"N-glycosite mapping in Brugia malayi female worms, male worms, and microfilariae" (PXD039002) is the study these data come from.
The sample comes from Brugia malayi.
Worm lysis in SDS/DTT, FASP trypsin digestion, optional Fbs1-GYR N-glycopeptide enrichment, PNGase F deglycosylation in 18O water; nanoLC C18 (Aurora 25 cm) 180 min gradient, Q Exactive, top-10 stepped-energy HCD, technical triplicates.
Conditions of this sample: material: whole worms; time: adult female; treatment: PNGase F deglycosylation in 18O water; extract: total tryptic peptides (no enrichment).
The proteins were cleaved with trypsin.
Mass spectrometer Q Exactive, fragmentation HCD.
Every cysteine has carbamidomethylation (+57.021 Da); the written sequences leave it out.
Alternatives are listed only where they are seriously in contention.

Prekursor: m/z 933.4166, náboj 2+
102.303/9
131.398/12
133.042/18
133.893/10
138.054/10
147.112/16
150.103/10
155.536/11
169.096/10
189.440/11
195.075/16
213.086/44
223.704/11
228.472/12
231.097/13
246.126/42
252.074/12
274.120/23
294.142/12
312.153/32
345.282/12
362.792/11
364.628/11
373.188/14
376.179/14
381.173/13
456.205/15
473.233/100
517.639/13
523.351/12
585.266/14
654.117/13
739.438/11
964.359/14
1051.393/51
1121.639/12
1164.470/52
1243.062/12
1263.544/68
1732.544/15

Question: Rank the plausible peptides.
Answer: ETVCIVLSDDTCPNDK (secure)

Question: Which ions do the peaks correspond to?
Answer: 473.233 = y_4; 1263.544 = y_11; 1164.470 = y_10; 1051.393 = y_9; 213.086 = b_2-H2O; 246.126 = internal-CI-CO; 312.153 = b_3-H2O; 274.120 = internal-CI; 133.042 = Imm-C(cam); 147.112 = y_1; 456.205 = y_4-NH3; 376.179 = y_3; 585.266 = b_5-H2O; 964.359 = y_8; 373.188 = internal-VCI; 231.097 = b_2

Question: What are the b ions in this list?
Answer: b2.

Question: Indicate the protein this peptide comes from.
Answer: vesicle-fusing ATPase (Bm1994, A0A0J9XXY9), residues 72 to 87.